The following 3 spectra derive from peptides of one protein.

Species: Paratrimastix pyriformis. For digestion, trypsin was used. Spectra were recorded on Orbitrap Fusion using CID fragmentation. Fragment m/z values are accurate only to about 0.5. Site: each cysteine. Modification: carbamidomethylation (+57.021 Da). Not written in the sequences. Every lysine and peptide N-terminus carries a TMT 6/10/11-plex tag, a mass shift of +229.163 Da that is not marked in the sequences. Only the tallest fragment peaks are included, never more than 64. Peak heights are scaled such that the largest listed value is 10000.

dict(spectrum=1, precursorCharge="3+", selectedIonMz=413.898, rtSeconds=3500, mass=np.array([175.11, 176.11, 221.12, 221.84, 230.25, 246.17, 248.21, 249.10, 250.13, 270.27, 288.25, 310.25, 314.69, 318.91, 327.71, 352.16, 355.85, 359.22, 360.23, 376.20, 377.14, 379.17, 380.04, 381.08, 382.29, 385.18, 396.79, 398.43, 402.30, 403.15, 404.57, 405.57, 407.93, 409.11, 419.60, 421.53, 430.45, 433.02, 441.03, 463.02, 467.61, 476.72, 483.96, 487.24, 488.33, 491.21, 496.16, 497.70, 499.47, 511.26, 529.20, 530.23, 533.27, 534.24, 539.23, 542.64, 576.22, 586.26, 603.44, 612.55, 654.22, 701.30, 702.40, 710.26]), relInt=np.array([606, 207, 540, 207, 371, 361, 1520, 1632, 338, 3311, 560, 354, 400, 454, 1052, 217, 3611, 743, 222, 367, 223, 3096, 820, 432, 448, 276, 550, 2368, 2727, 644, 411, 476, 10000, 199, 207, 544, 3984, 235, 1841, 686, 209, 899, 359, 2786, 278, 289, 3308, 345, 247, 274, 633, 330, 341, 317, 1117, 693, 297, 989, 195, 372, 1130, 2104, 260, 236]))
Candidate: WAVDHNLR (high, 99%)
Matched peaks:
175.11 y1
270.27 y4++
327.71 y5++
385.18 y3-NH3
402.30 y3
403.15 y3 iso1
407.93 precursor-H2O+++
476.72 b6++
487.24 b2
488.33 b2 iso1
533.27 b7++
539.23 y4
586.26 b3
654.22 y5
701.30 b4
702.40 b4 iso1

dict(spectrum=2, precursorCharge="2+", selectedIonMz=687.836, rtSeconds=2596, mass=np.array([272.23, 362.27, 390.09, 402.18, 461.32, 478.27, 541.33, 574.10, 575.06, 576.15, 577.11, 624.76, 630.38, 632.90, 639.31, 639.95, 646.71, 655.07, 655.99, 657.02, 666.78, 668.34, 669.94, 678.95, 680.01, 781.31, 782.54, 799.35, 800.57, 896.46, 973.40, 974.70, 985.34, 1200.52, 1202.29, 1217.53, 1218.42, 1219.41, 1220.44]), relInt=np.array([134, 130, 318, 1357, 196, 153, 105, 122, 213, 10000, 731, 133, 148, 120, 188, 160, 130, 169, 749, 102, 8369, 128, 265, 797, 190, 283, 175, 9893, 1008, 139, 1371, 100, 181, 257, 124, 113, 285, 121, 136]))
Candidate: CADPQGDINR (high, 99%)
Matched peaks:
390.09 b1
402.18 y3
576.15 b3
577.11 b3 iso1
678.95 precursor-H2O++
781.31 y7-H2O
799.35 y7
973.40 b7
1200.52 b9

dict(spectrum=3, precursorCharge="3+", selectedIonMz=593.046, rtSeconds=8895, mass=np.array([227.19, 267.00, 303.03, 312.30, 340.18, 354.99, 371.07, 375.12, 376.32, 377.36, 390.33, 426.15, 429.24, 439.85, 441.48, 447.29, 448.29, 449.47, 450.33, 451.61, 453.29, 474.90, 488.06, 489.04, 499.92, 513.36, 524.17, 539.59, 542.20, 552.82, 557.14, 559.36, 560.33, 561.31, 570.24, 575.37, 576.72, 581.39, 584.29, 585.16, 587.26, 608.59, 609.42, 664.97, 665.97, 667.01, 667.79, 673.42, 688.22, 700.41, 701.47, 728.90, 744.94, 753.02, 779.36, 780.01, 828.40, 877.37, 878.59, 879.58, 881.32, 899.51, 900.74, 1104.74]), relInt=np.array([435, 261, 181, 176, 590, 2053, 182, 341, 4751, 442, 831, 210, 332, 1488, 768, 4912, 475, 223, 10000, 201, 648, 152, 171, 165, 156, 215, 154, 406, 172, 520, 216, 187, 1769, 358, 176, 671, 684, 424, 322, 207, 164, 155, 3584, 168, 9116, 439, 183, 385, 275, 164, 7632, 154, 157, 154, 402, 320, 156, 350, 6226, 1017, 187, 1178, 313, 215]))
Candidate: LPPELVPEILAK (high, 99%)
Matched peaks:
376.32 y1
377.36 y1 iso1
390.33 b5++
429.24 y2-H2O
439.85 b6++
447.29 y2
448.29 y2 iso1
450.33 y6++
552.82 b8++
560.33 y3
561.31 y3 iso1
609.42 b9++
665.97 b10++
673.42 y4
701.47 b11++
779.36 b5
878.59 b6
879.58 b6 iso1
899.51 y6
1104.74 b8

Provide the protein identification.
Vint domain-containing protein (PAPYR_4023, A0ABQ8UNB4).

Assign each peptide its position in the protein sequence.
WAVDHNLR (60-67), LPPELVPEILAK (164-175), CADPQGDINR (250-259).

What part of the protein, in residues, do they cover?
30 of 470 residues, which is 6%.